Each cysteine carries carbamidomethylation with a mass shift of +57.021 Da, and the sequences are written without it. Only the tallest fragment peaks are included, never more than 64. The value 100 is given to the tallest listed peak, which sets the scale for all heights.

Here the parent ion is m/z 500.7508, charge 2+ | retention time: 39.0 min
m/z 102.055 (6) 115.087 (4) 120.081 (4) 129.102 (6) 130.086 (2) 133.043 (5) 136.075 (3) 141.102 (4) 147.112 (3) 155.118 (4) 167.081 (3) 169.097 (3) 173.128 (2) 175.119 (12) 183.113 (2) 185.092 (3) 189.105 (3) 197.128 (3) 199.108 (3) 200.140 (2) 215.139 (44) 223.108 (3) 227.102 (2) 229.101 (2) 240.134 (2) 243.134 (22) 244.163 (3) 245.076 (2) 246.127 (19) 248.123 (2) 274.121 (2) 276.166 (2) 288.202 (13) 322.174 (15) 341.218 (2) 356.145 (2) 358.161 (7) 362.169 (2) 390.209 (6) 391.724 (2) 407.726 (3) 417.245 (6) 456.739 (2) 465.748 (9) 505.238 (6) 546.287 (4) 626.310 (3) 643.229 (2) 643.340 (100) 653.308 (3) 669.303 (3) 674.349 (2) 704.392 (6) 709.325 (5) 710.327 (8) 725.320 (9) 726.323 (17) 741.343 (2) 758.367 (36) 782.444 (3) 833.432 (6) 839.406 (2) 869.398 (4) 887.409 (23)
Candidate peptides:
#1 IEDPEEIR (prob. 99%)
Modified residues: none
Error: -0.2 ppm
Share of listed intensity explained: 62%
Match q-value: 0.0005
Residues the ladder does not order: none
Interpreted peaks:
- 175.119: y1
- 288.202: y2
- 417.245: y3
- 546.287: y4
- 643.340: y5
- 322.174: y5(2+)
- 758.367: y6
- 887.409: y7
- 243.134: b2
- 358.161: b3
- 626.310: y5-NH3
- 741.343: y6-NH3
- 869.398: y7-H2O
- 215.139: a2
- 199.108: int. PE-CO
- 227.102: int. PE
- 245.076: int. ED
- 356.145: int. PEE
- 102.055: Imm-E

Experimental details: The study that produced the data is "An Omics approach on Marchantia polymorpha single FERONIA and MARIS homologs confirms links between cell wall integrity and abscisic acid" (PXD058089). Origin (species): Marchantia polymorpha. Recorded for this sample: run type: fraction series; material: thallus with rhizoids; pooled conditions: Tak-1, Tak-2, Mpfer-1, Mpmri-1; extract: strong cation exchange fractionation; fraction: SCX fraction 5. The digesting enzyme was trypsin. The spectra come from Q Exactive Plus, and fragmentation was by HCD.